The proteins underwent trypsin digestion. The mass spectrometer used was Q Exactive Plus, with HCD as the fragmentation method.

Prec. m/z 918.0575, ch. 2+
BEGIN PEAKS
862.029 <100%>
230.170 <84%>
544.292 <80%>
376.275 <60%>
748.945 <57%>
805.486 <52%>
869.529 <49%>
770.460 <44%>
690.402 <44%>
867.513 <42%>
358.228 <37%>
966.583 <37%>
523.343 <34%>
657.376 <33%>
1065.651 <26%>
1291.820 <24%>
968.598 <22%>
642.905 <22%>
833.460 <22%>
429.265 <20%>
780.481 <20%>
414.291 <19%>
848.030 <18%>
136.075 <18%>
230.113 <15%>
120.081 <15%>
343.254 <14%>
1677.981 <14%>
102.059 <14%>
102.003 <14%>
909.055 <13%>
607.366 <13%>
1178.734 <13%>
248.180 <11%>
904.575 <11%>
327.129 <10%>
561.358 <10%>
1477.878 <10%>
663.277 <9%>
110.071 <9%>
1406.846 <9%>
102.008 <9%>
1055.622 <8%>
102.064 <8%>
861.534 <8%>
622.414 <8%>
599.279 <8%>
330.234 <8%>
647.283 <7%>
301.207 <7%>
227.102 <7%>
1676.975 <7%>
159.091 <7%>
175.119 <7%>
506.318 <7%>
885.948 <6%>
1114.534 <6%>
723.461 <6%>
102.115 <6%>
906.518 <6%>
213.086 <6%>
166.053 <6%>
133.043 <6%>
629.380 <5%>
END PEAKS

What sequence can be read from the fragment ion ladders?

The precursor, m/z 918.0575 with charge state 2+, has neutral mass 1834.100 Da.

With water plus a proton (19.018) as the starting point, the y ladder from the C-terminus reads:
y1 376.275: +357.257 = K(+229.16)
y2 523.343: +147.068 = F
y3 622.414: +99.071 = V
y4 723.461: +101.047 = T
y5 780.481: +57.020 = G
y6 867.513: +87.032 = S
y7 966.583: +99.070 = V
y8 1065.651: +99.068 = V
y9 1178.734: +113.083 = L/I
y10 1291.820: +113.086 = L/I
y11 1406.846: +115.026 = D
y12 1477.878: +71.032 = A
From the last y ion up to MH+: 357.23 = Q with the terminal +229.16

b ions read from the N-terminal end; the starting point is a proton (1.007):
b1 358.228: +357.221 = Q with the terminal +229.16
b2 429.265: +71.037 = A
b3 544.292: +115.027 = D
b4 657.376: +113.084 = L/I
b5 770.460: +113.084 = L/I
b6 869.529: +99.069 = V
b7 968.598: +99.069 = V
b8 1055.622: +87.024 = S

The peptide in the match is (+229.16)-QADLLVVSGTVFK(+229.16), at 1834.097 Da by calculation. These steps cannot tell L from I.

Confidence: almost certain, 99%
Peak assignments: 120.081 is immonium F; 230.170 is cleaved tag; 330.234 is a1; 358.228 is b1; 376.275 is y1; 429.265 is b2; 506.318 is y2-17; 523.343 is y2; 544.292 is b3; 622.414 is y3; 629.380 is a4; 657.376 is b4; 723.461 is y4; 770.460 is b5; 780.481 is y5; 867.513 is y6; 869.529 is b6; 909.055 is precursor-18^2; 966.583 is y7; 968.598 is b7; 1055.622 is b8; 1065.651 is y8; 1178.734 is y9; 1291.820 is y10; 1406.846 is y11; 1477.878 is y12